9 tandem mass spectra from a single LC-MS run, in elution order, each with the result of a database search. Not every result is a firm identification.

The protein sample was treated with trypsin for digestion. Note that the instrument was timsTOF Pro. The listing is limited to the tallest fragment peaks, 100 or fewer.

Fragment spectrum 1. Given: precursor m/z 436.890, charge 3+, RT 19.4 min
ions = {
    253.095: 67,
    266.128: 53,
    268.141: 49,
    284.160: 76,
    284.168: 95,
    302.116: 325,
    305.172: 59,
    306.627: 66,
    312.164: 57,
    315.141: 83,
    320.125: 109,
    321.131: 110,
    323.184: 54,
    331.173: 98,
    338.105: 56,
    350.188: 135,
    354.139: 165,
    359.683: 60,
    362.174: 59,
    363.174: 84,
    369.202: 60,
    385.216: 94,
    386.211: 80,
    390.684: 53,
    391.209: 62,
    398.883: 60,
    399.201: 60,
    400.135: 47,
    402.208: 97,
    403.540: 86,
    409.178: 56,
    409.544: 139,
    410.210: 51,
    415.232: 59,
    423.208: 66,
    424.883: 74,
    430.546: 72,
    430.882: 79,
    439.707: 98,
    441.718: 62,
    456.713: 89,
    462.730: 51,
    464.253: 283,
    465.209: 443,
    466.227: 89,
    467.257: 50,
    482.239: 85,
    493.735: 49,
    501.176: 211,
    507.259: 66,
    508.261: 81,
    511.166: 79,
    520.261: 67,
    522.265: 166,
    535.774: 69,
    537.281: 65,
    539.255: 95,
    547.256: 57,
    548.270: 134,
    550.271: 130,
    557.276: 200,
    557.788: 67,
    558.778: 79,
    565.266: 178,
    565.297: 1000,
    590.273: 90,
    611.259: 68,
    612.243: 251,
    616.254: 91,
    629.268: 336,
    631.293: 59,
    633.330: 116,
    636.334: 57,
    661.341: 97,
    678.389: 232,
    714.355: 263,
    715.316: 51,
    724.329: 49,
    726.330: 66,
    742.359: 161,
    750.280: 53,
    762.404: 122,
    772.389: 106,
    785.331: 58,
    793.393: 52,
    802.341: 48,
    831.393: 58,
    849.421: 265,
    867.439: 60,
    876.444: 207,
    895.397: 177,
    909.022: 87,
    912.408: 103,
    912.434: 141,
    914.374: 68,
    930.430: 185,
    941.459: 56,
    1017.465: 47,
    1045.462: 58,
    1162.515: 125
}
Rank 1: no peptide assigned

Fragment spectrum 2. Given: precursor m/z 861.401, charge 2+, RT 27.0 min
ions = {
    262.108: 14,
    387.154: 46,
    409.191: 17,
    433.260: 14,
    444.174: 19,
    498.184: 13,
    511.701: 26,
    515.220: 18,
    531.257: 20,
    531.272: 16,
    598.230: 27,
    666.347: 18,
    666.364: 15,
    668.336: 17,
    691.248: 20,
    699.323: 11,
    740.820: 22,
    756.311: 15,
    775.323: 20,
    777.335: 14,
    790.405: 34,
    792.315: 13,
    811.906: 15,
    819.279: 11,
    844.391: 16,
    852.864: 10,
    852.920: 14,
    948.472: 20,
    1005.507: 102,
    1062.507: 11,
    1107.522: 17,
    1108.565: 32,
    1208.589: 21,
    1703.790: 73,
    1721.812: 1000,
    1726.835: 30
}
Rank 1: [Formyl]-DKDQTTGPGQAYSLGR (outside chance)
Assigned peaks: {"prec": 1721.812, "y10": 1005.507, "b3": 387.154, "y9": 948.472, "b4": 515.220, "y13++": 668.336, "y6": 666.364, "b7-H2O": 756.311, "b4-NH3": 498.184}

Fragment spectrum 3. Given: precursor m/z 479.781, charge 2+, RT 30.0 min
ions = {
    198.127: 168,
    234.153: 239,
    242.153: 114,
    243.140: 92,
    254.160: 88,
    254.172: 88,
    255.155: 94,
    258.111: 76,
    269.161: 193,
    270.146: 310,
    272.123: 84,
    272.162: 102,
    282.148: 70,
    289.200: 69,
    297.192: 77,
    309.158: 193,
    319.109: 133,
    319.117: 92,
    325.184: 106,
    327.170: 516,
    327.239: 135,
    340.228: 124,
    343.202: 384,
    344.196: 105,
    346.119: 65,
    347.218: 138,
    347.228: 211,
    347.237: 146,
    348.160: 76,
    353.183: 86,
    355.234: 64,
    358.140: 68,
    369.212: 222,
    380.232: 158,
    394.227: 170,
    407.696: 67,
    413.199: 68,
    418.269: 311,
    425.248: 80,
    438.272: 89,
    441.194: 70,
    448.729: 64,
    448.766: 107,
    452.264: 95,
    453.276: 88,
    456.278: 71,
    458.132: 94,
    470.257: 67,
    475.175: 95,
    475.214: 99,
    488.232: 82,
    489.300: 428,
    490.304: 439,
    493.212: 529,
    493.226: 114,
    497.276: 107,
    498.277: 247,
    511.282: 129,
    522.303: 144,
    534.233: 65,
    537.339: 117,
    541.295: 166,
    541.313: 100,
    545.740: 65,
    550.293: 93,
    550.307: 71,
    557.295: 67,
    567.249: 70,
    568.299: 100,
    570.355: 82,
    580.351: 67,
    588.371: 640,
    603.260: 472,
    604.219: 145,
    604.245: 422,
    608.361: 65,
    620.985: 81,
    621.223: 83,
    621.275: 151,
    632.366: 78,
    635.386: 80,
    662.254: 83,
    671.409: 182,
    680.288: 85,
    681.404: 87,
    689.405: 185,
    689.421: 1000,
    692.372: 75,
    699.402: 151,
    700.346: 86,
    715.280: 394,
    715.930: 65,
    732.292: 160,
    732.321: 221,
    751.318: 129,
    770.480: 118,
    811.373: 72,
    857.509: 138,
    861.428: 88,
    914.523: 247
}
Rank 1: TS[Dehydrated]VTVAALSK (uncertain); TSVT[Dehydrated]VAALSK (outside chance); T[Dehydrated]SVTVAALSK (outside chance)
Assigned peaks (first sequence): {"y7": 689.421, "y6": 588.371, "y5": 489.300, "y4": 418.269, "b3": 270.146, "int S[Dehydrated]VTV": 369.212, "y3": 347.228, "y7-H2O": 671.409, "b6": 541.295, "y9": 857.509, "y8-H2O": 770.480, "a3": 242.153, "int TVA": 272.162, "b4-H2O": 353.183, "y6-H2O": 570.355, "b5": 470.257, "int VAAL": 355.234}

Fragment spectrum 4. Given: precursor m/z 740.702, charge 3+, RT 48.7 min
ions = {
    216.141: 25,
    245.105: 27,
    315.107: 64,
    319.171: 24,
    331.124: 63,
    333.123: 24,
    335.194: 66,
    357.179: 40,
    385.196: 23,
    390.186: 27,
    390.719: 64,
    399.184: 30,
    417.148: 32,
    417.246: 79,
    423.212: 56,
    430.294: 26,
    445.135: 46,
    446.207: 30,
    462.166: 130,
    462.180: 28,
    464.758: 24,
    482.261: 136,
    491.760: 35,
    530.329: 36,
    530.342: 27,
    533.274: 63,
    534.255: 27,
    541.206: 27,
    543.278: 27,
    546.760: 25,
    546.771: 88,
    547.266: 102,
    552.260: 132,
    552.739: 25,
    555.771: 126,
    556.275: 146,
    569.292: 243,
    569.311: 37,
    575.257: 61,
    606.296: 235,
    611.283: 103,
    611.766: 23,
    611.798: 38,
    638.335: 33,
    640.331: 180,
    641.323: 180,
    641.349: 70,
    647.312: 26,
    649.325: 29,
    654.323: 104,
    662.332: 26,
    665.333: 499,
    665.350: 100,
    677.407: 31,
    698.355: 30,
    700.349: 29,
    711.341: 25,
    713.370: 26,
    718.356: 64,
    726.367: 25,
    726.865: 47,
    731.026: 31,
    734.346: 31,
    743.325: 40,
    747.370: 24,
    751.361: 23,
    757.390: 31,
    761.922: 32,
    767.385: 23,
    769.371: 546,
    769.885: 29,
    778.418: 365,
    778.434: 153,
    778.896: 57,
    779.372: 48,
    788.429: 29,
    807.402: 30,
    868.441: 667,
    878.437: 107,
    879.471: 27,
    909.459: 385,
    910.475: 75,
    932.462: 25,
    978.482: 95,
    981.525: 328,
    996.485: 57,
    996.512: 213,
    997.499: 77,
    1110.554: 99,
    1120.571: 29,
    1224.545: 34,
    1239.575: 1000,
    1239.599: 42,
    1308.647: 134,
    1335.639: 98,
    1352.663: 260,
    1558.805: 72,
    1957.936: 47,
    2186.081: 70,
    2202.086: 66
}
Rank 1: unassigned

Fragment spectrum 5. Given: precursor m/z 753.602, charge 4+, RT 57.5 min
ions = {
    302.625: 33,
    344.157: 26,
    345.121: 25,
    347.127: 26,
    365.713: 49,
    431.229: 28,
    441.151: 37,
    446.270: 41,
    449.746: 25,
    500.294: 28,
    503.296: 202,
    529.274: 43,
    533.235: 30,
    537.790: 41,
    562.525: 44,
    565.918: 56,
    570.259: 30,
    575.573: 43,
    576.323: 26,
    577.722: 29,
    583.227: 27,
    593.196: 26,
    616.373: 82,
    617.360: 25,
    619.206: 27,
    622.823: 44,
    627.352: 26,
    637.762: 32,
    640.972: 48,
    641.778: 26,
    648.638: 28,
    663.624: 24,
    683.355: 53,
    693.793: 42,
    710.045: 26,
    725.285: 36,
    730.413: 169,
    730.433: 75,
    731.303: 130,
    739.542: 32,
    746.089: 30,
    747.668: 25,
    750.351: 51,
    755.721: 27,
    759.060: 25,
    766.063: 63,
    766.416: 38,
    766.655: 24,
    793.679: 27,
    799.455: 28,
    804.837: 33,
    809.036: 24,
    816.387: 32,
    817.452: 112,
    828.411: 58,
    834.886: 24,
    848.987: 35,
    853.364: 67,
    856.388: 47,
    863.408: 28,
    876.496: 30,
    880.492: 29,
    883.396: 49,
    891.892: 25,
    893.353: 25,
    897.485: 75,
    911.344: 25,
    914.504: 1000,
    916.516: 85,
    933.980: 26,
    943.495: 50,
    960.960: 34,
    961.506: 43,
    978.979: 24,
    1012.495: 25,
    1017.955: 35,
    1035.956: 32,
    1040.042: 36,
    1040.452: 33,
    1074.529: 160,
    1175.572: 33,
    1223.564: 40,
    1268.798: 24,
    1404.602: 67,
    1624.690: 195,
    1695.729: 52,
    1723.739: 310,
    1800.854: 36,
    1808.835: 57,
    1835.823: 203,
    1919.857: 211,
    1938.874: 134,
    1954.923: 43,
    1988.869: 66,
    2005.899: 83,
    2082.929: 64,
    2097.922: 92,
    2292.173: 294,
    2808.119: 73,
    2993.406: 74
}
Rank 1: HN[Deamidated]HGFMWNEHLGYVLTC[Carbamidomethyl]PSNLGTGLR (probable)
Assigned peaks: {"y9": 914.504, "b14": 1723.739, "b16-H2O": 1919.857, "y5": 503.296, "b13": 1624.690, "y7": 730.413, "y10": 1074.529, "b12++": 731.303, "y8": 817.452, "b17": 2097.922, "y6": 616.373, "y9-NH3": 897.485, "b11": 1404.602, "b14-H2O++": 853.364, "y7++": 365.713, "b11-H2O++": 693.793, "y4": 446.270, "b6": 725.285, "b17-H2O++": 1040.452, "y11": 1175.572, "b9++": 577.722, "y8-H2O": 799.455, "b7-H2O": 893.353, "b7": 911.344, "int C[Carbamidomethyl]PS": 345.121}

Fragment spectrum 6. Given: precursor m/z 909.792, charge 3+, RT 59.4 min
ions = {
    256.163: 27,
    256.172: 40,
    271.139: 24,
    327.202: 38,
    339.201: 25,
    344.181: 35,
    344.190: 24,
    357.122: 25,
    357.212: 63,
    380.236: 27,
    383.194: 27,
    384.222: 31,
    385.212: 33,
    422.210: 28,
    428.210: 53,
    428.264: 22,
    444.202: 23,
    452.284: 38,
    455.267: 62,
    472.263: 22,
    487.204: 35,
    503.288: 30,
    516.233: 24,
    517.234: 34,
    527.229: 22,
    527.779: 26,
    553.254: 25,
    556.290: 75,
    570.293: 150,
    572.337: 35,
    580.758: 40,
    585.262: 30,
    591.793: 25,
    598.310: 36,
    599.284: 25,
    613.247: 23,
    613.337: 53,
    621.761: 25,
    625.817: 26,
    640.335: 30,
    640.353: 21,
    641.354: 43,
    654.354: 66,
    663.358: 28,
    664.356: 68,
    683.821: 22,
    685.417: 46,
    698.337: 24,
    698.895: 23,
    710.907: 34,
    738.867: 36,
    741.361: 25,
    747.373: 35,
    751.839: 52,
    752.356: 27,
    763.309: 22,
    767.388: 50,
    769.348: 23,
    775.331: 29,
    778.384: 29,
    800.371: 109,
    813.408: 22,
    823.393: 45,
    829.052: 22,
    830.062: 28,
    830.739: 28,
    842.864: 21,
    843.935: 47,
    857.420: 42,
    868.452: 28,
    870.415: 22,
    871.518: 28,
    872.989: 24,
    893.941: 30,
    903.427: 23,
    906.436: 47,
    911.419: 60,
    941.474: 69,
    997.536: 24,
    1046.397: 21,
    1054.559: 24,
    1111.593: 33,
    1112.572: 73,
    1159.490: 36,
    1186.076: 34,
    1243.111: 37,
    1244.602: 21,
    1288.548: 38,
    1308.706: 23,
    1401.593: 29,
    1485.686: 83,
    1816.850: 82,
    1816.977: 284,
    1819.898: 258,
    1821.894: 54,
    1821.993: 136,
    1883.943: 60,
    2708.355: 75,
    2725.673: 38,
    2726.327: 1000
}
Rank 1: EHFRFAHTIDM[Oxidation]TLGLKHGVDTER as its M+1 isotope (favoured)
Assigned peaks: {"prec": 2726.327, "b9++": 570.293, "b12-NH3": 1485.686, "y10++": 556.290, "y8": 941.474, "y12-H2O++": 654.354, "b12++": 751.839, "y10": 1111.593, "y12++": 663.358, "y9++": 527.779, "b4-NH3": 553.254, "y9": 1054.559, "y12-NH3": 1308.706, "prec-H2O+++": 903.427}

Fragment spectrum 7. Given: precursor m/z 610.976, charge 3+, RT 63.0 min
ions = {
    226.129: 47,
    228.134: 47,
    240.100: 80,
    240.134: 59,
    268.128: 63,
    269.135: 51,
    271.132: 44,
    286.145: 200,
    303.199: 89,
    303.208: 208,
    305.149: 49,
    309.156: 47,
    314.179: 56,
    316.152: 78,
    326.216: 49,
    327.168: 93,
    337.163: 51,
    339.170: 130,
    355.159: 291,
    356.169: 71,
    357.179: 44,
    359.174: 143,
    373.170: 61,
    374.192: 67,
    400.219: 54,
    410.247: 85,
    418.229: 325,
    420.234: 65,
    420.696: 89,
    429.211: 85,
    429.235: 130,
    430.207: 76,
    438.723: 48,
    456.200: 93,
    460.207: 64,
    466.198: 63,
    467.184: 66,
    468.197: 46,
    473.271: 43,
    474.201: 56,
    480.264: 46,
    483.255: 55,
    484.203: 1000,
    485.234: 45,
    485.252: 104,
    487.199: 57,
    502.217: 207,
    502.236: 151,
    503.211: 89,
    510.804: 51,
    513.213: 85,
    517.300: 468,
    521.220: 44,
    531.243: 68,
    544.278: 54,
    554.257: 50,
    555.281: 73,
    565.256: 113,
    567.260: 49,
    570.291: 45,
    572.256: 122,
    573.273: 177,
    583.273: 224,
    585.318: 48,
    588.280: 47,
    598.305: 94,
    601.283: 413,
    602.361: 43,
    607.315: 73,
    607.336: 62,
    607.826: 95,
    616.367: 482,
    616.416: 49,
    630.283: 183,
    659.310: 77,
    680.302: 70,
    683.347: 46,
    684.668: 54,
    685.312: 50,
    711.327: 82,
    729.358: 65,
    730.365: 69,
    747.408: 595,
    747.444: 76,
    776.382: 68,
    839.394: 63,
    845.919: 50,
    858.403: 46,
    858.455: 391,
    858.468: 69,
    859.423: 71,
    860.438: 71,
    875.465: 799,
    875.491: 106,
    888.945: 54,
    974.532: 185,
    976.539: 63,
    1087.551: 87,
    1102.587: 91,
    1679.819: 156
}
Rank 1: [Formyl]-LGSSEVQQVQMVVDGVK (favoured); LGS[Formyl]SEVQQVQMVVDGVK (outside chance)
Assigned peaks (first sequence): {"b5-H2O": 484.203, "y8": 875.465, "y7": 747.408, "y6": 616.367, "y5": 517.300, "b6": 601.283, "y8-NH3": 858.455, "y4": 418.229, "b4-H2O": 355.159, "b6-H2O": 583.273, "b5": 502.217, "b3": 286.145, "y9": 974.532, "int VQM": 359.174, "y8-H2O++": 429.235, "y10": 1102.587, "y3": 303.199, "b7-H2O": 711.327, "int SEV": 316.152, "y11-NH3++": 607.315, "b3-H2O": 268.128, "b8-H2O": 839.394, "b4": 373.170, "y4-H2O": 400.219, "int VQ": 228.134, "int EVQQ": 485.234, "int EVQ": 357.179}

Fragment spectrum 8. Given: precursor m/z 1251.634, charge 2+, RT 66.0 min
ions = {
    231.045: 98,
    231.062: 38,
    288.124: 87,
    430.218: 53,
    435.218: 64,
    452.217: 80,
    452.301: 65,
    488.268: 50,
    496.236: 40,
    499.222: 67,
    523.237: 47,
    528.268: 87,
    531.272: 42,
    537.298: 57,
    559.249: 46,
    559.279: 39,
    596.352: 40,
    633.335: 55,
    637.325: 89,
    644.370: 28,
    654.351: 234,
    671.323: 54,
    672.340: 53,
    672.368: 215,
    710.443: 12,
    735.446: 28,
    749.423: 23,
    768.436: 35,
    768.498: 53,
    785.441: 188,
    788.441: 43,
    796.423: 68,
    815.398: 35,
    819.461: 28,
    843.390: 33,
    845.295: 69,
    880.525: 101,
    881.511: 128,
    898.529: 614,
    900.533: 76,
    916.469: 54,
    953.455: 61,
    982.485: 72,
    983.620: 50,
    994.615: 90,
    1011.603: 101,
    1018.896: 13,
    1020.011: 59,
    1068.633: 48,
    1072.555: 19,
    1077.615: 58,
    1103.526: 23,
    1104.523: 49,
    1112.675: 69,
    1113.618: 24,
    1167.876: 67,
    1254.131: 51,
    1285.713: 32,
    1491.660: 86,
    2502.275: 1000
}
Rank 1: no reliable match

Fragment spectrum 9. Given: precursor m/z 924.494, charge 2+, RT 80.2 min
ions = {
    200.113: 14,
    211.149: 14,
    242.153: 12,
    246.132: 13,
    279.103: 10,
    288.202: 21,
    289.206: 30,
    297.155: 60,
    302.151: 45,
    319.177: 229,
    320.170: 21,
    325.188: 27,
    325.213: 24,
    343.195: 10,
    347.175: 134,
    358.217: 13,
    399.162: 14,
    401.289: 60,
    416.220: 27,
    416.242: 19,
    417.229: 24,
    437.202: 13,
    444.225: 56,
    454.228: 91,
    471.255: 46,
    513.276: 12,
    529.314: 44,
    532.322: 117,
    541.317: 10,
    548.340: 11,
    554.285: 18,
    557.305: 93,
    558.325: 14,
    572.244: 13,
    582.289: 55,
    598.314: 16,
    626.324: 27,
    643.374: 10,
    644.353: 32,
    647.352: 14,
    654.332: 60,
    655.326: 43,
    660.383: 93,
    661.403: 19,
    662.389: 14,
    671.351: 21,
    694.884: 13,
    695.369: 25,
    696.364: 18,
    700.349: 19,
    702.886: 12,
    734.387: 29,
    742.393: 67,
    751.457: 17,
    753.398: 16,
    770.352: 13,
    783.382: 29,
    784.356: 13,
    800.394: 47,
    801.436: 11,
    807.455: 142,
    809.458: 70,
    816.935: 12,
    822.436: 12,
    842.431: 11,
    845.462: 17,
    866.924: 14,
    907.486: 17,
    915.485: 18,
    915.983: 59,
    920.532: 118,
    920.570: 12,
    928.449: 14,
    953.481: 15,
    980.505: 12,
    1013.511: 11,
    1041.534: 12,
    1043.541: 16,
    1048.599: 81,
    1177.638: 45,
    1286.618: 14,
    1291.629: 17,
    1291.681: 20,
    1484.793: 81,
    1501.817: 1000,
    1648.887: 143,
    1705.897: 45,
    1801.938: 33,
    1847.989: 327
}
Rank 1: unknown